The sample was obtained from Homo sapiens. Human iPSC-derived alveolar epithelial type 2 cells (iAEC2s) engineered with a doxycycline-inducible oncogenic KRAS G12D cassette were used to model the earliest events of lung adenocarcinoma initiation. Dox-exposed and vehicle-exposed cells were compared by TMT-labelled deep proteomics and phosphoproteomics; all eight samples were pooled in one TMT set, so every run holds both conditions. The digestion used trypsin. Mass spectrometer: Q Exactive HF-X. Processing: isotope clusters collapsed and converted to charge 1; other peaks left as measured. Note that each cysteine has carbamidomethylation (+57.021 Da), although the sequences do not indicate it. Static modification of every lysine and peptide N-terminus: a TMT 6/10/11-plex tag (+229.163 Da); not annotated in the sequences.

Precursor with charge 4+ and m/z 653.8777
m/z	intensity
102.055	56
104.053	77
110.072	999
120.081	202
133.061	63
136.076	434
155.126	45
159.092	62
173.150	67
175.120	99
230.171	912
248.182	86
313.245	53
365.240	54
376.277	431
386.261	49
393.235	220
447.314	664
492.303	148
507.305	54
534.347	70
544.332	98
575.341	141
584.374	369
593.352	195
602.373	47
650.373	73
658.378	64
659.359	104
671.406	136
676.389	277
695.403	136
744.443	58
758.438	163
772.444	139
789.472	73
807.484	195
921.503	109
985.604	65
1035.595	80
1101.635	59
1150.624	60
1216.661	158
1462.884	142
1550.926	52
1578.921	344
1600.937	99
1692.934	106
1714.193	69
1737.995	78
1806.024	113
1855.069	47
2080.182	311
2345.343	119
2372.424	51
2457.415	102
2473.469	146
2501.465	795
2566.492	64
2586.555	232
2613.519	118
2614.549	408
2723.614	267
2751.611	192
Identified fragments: 110.072: imm(H) | 136.076: imm(Y) | 230.171: cleaved tag | 365.240: a1 | 376.277: y1 | 393.235: b1 | 447.314: y2 | 492.303: b2 | 544.332: internal-DAK | 575.341: b3-H2O | 584.374: y3 | 593.352: b3 | 659.359: internal-DDAK | 671.406: y4 | 676.389: b4-H2O | 758.438: y5 | 789.472: b5-H2O | 807.484: b5 | 921.503: y6 | 1035.595: b7 | 1101.635: y16-H2O++ | 1150.624: b8 | 1462.884: y9 | 1550.926: a10 | 1578.921: b10 | 1692.934: y11 | 1806.024: y12 | 1855.069: b12
Matches:
- YVTTILDDAKIYSSHAK (confidence 0.99)
Theoretical neutral mass: 2611.4830 Da
Precursor mass error: -0.5 ppm
Matched intensity: 58%
Cleavages seen: 14 of 16
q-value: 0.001
Stretches of unproven order: T4-I5, A9-K10